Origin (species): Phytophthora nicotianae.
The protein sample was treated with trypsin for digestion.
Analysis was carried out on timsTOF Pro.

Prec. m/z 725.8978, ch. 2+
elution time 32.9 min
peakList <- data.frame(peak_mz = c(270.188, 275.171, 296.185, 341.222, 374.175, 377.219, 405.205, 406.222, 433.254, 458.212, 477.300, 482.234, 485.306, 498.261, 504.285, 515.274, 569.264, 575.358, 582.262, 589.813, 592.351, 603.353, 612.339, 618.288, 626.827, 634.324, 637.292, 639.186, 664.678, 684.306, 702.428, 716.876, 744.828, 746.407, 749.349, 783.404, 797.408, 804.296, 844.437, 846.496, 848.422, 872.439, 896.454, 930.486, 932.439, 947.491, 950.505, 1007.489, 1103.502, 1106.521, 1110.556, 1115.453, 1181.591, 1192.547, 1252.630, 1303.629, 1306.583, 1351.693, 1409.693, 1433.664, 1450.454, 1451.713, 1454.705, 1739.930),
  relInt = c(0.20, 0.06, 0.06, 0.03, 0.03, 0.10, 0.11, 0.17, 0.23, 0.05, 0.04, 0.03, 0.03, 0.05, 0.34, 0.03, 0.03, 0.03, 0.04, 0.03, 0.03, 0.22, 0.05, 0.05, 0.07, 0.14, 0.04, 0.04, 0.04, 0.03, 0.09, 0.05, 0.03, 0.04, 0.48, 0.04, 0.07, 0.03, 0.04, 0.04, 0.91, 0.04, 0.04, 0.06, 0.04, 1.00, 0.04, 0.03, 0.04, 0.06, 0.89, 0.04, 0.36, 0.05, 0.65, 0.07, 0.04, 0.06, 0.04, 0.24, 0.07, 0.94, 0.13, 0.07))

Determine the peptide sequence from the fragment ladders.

The precursor's neutral mass is 1449.781 Da, given m/z 725.8978 and charge 2+.

With water plus a proton (19.018) as the starting point, the y ladder from the C-terminus reads:
y2 275.171: +256.153 = a gap, perhaps K + Q
y(n) 634.324: +359.153 = an open gap
y(n) 749.349: +115.025 = D
y(n) 848.422: +99.073 = V
y(n) 947.491: +99.069 = V
y(n) 1110.556: +163.065 = Y
y(n) 1181.591: +71.035 = A
y(n) 1252.630: +71.039 = A
y(n) 1351.693: +99.063 = V
Remaining mass between the last y ion and MH+: 99.10 = V

Starting from a proton (1.007), the b series reads from the N-terminus:
b(n) 341.222: +340.215 = an open gap
b(n) 504.285: +163.063 = Y
b(n) 603.353: +99.068 = V
b(n) 702.428: +99.075 = V

What the steps support is VVAAYVVD(359.153 Da)(256.153 Da); they leave the rest open.

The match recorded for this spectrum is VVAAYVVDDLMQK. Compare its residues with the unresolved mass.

The gap of 359.153 is DLM, calculated 359.151.
The gap of 256.153 is QK, calculated 256.154.
Total: 1449.754 Da calculated, 1449.781 Da from the precursor.

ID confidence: 90%
Peak assignments:
ion	m/z
y(2)	275.171
b(4)	341.222
b(5)	504.285
a(6)	575.358
b(6)	603.353
y(11) 2+	626.827
y(5)	634.324
b(7)	702.428
precursor-H2O 2+	716.876
y(6)	749.349
y(7)	848.422
y(8)	947.491
y(9)	1110.556
y(10)	1181.591
y(11)	1252.630
y(12)	1351.693